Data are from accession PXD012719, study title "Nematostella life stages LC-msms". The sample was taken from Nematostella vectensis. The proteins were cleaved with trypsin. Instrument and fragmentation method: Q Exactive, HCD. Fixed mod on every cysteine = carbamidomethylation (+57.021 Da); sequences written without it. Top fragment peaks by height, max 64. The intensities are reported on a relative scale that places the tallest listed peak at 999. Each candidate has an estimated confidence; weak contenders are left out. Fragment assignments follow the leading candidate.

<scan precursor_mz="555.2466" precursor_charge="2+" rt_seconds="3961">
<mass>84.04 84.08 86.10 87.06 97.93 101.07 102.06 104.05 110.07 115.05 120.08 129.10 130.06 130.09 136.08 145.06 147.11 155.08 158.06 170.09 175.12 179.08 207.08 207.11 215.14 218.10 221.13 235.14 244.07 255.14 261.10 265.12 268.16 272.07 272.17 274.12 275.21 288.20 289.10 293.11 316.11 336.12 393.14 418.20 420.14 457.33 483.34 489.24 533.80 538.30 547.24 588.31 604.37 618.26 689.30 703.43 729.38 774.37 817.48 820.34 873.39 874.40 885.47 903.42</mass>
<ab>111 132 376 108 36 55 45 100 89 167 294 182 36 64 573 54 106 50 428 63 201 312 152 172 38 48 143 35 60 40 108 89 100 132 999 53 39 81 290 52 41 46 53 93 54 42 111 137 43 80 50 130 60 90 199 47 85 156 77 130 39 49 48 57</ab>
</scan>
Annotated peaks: 175.12: y1 +R, 418.20: y4 +GAD, 489.24: y5 +A, 588.31: y6 +V, 774.37: y8 +GE, 903.42: y9 +E, 207.08: b1 +(carb)-Y, 336.12: b2 +E, 393.14: b3 +G, 820.34: b8, 179.08: a1, 316.11: int EGE, 84.04: immonium E-H2O, 102.06: immonium E, 136.08: immonium Y
Top hit: (carb)-YEGEVAGADR - probable
Formula: C45H68N14O19 | Theoretical neutral mass: 1108.4785 Da | Precursor error: +0.1 ppm | Bonds covered: 8 of 9 | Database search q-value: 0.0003 | Species: Nematostella vectensis | Order not fixed by the main ion series: G7-A8